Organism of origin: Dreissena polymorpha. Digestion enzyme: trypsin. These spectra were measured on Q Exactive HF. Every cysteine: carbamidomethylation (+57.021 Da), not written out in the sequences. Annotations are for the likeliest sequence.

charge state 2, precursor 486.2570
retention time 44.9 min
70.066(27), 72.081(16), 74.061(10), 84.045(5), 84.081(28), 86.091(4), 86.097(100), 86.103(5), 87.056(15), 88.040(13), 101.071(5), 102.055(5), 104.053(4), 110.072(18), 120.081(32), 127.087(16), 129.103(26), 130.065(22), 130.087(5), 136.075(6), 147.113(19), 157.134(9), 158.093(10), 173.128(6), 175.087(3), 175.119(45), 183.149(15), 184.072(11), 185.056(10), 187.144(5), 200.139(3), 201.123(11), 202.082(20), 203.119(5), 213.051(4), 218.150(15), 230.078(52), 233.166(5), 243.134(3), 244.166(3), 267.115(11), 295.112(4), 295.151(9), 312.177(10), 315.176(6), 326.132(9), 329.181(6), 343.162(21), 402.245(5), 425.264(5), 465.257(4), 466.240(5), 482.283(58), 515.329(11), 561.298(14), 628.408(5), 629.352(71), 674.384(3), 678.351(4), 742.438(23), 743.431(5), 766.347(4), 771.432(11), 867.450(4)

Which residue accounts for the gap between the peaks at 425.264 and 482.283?
Gap: 57.019 | Match: glycine (G) | Residue mass: 57.021

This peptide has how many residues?
It contains 8 residues.

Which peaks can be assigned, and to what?
immonium L/I (86.097), a(1) (87.056), immonium D (88.040), immonium H (110.072), immonium F (120.081), y(1)-NH3 (158.093), y(1) (175.119), a(2) (202.082), b(2)-NH3 (213.051), b(2) (230.078), y(2)-NH3 (295.151), y(2) (312.177), y(5)^2 (315.176), b(3)-NH3 (326.132), b(3) (343.162), y(3) (425.264), y(4)-NH3 (465.257), y(4) (482.283), y(5) (629.352), y(6) (742.438)

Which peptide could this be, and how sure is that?
NDLFGLHR
P(correct): 0.99

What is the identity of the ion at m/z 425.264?
You are looking at y(3) at m/z 425.264, which corresponds to the last 3 residues (LHR), charge 1+.

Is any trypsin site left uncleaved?
None present.